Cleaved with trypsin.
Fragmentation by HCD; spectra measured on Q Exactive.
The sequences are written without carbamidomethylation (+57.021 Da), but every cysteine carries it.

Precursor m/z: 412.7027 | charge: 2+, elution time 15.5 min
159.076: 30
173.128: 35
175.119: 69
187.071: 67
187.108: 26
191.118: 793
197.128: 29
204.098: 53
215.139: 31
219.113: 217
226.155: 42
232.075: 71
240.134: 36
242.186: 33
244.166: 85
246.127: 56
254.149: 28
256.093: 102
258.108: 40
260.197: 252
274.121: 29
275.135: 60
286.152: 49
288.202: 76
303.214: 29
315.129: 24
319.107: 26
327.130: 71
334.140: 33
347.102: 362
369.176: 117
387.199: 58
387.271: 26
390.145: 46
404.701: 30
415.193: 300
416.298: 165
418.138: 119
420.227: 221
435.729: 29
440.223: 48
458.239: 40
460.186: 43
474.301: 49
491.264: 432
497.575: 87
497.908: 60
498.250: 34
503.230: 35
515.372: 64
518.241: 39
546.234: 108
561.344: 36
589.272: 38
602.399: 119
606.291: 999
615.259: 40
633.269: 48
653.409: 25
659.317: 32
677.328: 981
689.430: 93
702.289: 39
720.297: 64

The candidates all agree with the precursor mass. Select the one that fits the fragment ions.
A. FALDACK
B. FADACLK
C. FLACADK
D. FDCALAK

B fits best. Series b and y, matched ions: 3 for A, 7 for B, 1 for C and 1 for D.

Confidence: very strong, 99%
Peak labels: AD-CO internal = 159.08; AD internal = 187.07; a2 = 191.12; b2 = 219.11; AC internal = 232.08; y2-H2O = 242.19; CL-CO internal = 246.13; ADA internal = 258.11; y2 = 260.20; CL internal = 274.12; b3 = 334.14; DAC internal = 347.10; ADAC internal = 418.14; y3 = 420.23; DACL internal = 460.19; y4 = 491.26; y5 = 606.29; y6-H2O = 659.32; y6 = 677.33